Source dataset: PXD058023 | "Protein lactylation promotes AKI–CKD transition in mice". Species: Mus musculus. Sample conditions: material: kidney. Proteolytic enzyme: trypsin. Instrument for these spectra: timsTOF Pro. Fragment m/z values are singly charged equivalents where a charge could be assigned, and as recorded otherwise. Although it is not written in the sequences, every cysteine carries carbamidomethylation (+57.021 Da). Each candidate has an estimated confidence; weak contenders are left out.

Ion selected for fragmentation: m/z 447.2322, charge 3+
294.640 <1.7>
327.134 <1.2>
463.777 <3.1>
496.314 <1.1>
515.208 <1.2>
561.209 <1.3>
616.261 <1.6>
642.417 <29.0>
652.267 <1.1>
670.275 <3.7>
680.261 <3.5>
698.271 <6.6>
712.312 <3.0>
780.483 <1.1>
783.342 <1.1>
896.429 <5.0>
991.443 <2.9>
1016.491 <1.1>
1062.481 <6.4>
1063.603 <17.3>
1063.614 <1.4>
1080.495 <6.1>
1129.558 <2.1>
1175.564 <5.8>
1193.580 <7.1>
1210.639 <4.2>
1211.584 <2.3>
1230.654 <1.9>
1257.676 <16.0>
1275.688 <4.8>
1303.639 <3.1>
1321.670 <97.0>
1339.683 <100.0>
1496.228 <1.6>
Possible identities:
1) EM[Oxidation]HFHPK[hydroxyisobutyryl]ALK (high, 85%)
Modified residues: oxidation on M2 and hydroxyisobutyrylation on K7 | Chemical formula: C61H94N16O16S | Bond coverage: 7 of 9 | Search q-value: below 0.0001 | Neutral mass: 1338.675 Da | Residues the ladder does not order: P6-A8
Matched peaks:
m/z 1339.683: precursor
m/z 642.417: y(5)
m/z 1063.603: y(8)
m/z 1193.580: b(9)
m/z 698.271: b(5)
m/z 1062.481: b(8)-H2O
m/z 1080.495: b(8)
m/z 1175.564: b(9)-H2O
m/z 1210.639: y(9)
m/z 670.275: a(5)
m/z 680.261: b(5)-H2O
m/z 463.777: y(7)++
m/z 991.443: b(7)-H2O
m/z 561.209: b(4)
m/z 496.314: int PK[hydroxyisobutyryl]AL
m/z 1016.491: b(8)-CH4SO